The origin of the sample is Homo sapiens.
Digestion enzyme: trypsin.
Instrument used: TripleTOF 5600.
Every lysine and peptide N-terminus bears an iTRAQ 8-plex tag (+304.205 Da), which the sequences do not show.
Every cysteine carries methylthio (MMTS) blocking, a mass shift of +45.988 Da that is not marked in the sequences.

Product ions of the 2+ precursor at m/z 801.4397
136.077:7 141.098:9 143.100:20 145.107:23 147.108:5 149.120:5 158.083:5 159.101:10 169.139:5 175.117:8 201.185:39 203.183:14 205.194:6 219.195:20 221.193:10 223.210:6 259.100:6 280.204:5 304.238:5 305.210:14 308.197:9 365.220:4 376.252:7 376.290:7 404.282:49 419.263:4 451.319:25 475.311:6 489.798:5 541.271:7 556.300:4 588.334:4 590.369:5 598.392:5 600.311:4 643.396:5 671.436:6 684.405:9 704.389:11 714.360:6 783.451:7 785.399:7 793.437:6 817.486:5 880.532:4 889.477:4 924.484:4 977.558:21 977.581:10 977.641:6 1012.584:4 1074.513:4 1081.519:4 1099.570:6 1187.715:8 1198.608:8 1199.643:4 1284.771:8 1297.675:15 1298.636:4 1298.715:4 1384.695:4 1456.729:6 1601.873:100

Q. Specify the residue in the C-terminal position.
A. Lysine, i.e. K.

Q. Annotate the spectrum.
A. 451.32 = y1 | 600.31 = y2 | 714.36 = y3 | 785.40 = y4 | 1198.61 = y7 | 404.28 = b1 | 590.37 = b2 | 817.49 = b4 | 376.29 = a1 | 1601.87 = prec

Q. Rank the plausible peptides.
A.
#1 VWNLANCK - 99%

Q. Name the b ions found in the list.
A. b1, b2 and b4.

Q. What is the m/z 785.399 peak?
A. mz=785.399; ion=y4; description=the last 4 residues (ANCK), charge 1+